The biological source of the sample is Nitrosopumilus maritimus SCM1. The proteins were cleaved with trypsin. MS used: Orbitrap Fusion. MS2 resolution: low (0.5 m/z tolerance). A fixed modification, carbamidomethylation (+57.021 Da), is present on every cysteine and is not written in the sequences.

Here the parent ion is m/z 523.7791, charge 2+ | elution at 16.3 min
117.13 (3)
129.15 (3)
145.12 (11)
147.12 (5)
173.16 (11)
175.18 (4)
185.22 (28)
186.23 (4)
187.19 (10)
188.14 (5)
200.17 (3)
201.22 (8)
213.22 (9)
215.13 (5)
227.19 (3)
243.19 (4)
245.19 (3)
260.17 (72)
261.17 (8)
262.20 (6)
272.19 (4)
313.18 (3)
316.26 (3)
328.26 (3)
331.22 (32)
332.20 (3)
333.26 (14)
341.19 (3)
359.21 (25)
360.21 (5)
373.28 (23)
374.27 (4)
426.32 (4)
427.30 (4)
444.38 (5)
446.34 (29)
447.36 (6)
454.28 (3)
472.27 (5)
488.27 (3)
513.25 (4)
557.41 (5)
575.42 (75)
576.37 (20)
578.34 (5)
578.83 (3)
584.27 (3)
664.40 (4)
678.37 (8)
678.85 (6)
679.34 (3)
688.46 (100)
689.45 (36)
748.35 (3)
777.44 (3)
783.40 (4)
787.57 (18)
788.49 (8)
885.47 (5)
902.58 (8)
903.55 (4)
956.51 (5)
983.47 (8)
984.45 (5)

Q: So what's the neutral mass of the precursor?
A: The expression (m/z − 1.00728) × 2 evaluates to 1045.544 Da.

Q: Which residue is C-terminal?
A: It is arginine (R).

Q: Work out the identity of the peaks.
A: 117.13 a2, 145.12 b2, 175.18 y1, 245.19 y2-NH3, 260.17 b3, 262.20 y2, 316.26 y3-NH3, 331.22 a4, 333.26 y3, 341.19 b4-H2O, 359.21 b4, 360.21 b4 isotope, 446.34 y4, 447.36 y4 isotope, 454.28 b5-H2O, 472.27 b5, 557.41 y5-H2O, 575.42 y5, 576.37 y5 isotope, 688.46 y6, 689.45 y6 isotope, 787.57 y7, 788.49 y7 isotope, 885.47 y8-NH3, 902.58 y8, 903.55 y8 isotope

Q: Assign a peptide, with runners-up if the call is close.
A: SGDVIEIASR
Match probability: 99%

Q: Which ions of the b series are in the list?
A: b2, b3, b4 and b5.

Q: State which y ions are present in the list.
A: y1, y2, y3, y4, y5, y6, y7 and y8.

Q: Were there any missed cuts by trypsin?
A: No.

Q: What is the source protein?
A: Large ribosomal subunit protein uL5 (rpl5, A9A5I2), residues 26 to 35.